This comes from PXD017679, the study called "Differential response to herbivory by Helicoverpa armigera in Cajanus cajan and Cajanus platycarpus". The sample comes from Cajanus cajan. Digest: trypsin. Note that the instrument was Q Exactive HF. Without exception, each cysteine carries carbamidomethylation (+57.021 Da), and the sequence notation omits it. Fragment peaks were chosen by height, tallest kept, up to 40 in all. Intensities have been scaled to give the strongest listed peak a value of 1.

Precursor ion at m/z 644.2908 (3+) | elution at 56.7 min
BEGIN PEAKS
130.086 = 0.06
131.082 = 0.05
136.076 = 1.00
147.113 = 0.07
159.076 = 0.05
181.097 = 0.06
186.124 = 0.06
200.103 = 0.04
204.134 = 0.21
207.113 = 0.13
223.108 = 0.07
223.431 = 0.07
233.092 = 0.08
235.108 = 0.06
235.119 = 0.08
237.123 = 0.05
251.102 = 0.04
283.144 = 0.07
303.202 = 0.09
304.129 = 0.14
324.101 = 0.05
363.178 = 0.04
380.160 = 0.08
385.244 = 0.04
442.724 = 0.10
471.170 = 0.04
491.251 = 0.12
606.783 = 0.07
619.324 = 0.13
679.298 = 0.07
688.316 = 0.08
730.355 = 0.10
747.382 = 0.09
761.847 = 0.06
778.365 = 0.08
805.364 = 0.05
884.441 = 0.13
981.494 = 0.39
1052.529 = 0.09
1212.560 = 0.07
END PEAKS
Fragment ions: y_1 +K at 147.113, y_2 +G at 204.134, y_3 +V at 303.202, y_7 at 619.324, y_8 +Q at 747.382, y_9 +H at 884.441, y_9²⁺ at 442.724, y_10 +P at 981.494, y_10²⁺ at 491.251, y_11 +A at 1052.529, y_12 +C at 1212.560, y_12²⁺ at 606.783, y_13²⁺ +Y at 688.316, y_14²⁺ +F at 761.847, y_15²⁺ +S at 805.364, b_2 +GT at 159.076, y_1-NH3 at 130.086, y_2-H2O at 186.124, y_8-NH3 at 730.355, b_3-H2O at 304.129, a_2 at 131.082, internal SF-CO at 207.113, internal YS-CO at 223.108, internal YS-H2O at 233.092, internal SF at 235.108, internal PH at 235.119, internal YS at 251.102, internal YC at 324.101, internal PHQ at 363.178, internal FYC at 471.170, Y immonium at 136.076
Putative peptide: GTYSFYCAPHQGAGMVGK
Assignment confidence: 99%
Close rivals: none close
PTMs: only the fixed ones
Calculated monoisotopic mass: 1929.8502 Da
Backbone bonds with an ion: 13 of 17
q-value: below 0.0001
Organism: Cajanus cajan